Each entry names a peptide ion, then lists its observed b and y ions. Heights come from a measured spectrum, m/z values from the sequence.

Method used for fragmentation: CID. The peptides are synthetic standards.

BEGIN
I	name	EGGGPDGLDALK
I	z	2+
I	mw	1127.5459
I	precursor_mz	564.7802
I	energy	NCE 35
#Ion m/z	INTENSITY %	assignment
260.197	16	y2
301.114	3	b4
331.234	21	y3
414.727	57	y8^2
443.237	17	y9^2
446.261	61	y4
471.748	20	y10^2
500.259	5	y11^2
513.194	6	b6
559.345	12	y5
616.366	100	y6
683.299	4	b8
731.393	9	y7
798.326	4	b9
828.446	32	y8
869.364	2	b10
885.468	7	y9
942.489	5	y10
982.448	8	b11
END

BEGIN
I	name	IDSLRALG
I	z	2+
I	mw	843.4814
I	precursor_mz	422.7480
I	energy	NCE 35
#Ion m/z	INTENSITY %	assignment
189.123	3	y2
229.118	46	b2
260.160	2	y3
308.692	3	y6^2
316.150	6	b3
328.690	9	b6^2
385.232	78	b7^2
416.262	12	y4
529.346	8	y5
585.336	6	b5
616.378	100	y6
656.373	19	b6
731.405	21	y7
769.457	1	b7
END

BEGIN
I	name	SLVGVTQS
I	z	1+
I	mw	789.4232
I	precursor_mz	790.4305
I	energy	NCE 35
#Ion m/z	INTENSITY %	assignment
300.192	4	b3
335.156	25	y3
357.213	14	b4
434.225	2	y4
456.282	74	b5
491.246	29	y5
557.329	48	b6
590.314	54	y6
685.388	100	b7
703.398	1	y7
END

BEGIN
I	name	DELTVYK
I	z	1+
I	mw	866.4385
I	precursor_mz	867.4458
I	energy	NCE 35
#Ion m/z	INTENSITY %	assignment
245.077	13	b2
310.176	69	y2
358.161	35	b3
409.245	50	y3
459.209	52	b4
510.292	52	y4
558.277	22	b5
623.376	100	y5
721.340	19	b6
752.419	98	y6
END

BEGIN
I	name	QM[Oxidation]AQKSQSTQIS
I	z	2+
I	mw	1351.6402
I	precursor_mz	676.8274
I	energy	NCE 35
#Ion m/z	INTENSITY %	assignment
219.134	8	y2
276.101	8	b2
345.666	3	b6^2
347.138	21	b3
409.695	7	b7^2
439.733	5	y8^2
448.240	21	y4
453.211	5	b8^2
475.197	33	b4
503.735	14	b9^2
503.762	5	y9^2
535.272	3	y5
539.280	14	y10^2
567.764	62	b10^2
603.292	38	b5
612.798	60	y11^2
624.306	100	b11^2
663.331	1	y6
690.324	3	b6
750.363	10	y7
818.383	3	b7
878.458	21	y8
1006.462	27	b9
1077.553	10	y10
END

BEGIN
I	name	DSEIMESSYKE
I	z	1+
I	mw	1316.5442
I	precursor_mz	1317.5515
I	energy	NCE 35
#Ion m/z	INTENSITY %	assignment
439.219	4	y3
445.193	6	b4
526.251	17	y4
576.233	9	b5
613.283	39	y5
705.276	25	b6
742.325	23	y6
792.308	11	b7
873.366	40	y7
879.340	10	b8
986.450	40	y8
1042.403	11	b9
1115.493	11	y9
1170.498	6	b10
1202.525	100	y10
END

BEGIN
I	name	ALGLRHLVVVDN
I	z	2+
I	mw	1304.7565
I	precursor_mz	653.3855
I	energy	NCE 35
#Ion m/z	INTENSITY %	assignment
248.088	8	y2
347.156	7	y3
355.234	1	b4
381.243	5	b7^2
430.777	28	b8^2
446.225	9	y4
480.311	73	b9^2
511.335	5	b5
529.845	55	b10^2
532.814	2	y9^2
545.293	7	y5
561.325	8	y10^2
587.359	100	b11^2
617.867	6	y11^2
761.478	11	b7
795.436	3	y7
860.547	38	b8
951.537	2	y8
959.615	35	b9
1058.683	10	b10
END

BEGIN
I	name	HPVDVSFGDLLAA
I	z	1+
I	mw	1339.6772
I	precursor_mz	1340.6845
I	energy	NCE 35
#Ion m/z	INTENSITY %	assignment
449.214	1	b4
502.287	4	y5
548.283	3	b5
635.315	1	b6
782.383	5	b7
793.409	5	y8
839.405	3	b8
892.477	3	y9
954.432	25	b9
1007.504	3	y10
1067.516	37	b10
1106.573	7	y11
1180.600	77	b11
1203.626	18	y12
1251.637	100	b12
END

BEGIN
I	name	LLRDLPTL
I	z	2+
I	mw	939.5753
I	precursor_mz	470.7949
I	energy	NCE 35
#Ion m/z	INTENSITY %	assignment
227.175	4	b2
233.150	6	y2
330.202	72	y3
354.724	35	b6^2
383.277	1	b3
405.248	100	b7^2
414.253	6	y7^2
443.286	16	y4
498.303	9	b4
558.313	1	y5
611.388	84	b5
708.440	5	b6
714.414	9	y6
809.488	43	b7
827.499	2	y7
END

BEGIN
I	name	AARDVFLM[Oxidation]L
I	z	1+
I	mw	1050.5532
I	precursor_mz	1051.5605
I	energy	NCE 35
#Ion m/z	INTENSITY %	assignment
299.183	1	b3
392.221	4	y3
414.210	21	b4
513.278	7	b5
539.290	6	y4
638.358	2	y5
660.346	14	b6
753.385	1	y6
773.430	28	b7
909.486	9	y7
920.466	100	b8
END

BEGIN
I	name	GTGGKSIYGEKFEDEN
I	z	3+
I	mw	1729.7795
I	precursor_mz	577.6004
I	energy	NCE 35
#Ion m/z	INTENSITY %	assignment
244.627	2	b6^2
377.130	4	y3
382.701	2	b8^2
475.733	4	b10^2
484.204	2	y8^2
539.780	4	b11^2
565.735	32	y9^2
601.330	2	b7
613.314	2	b12^2
653.241	3	y5
677.836	14	b13^2
735.349	14	b14^2
764.394	4	b8
781.336	1	y6
786.862	12	y14^2
799.870	100	b15^2
950.458	4	b10
967.400	1	y8
END

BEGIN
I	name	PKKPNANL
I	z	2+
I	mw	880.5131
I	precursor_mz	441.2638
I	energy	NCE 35
#Ion m/z	INTENSITY %	assignment
226.155	58	b2
246.145	12	y2
283.176	6	b5^2
318.695	9	b6^2
354.250	24	b3
375.716	94	b7^2
392.737	21	y7^2
431.225	6	y4
528.278	55	y5
565.346	9	b5
636.383	24	b6
656.373	100	y6
750.426	6	b7
784.468	21	y7
END

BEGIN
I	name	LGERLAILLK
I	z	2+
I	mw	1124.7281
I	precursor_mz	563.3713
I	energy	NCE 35
#Ion m/z	INTENSITY %	assignment
260.197	18	y2
373.281	15	y3
377.235	7	b7^2
413.797	13	y7^2
433.777	8	b8^2
456.257	4	b4
486.365	5	y4
490.319	2	b9^2
506.829	6	y9^2
557.402	3	y5
569.341	2	b5
640.378	9	b6
670.486	4	y6
753.462	48	b7
866.546	100	b8
979.630	91	b9
END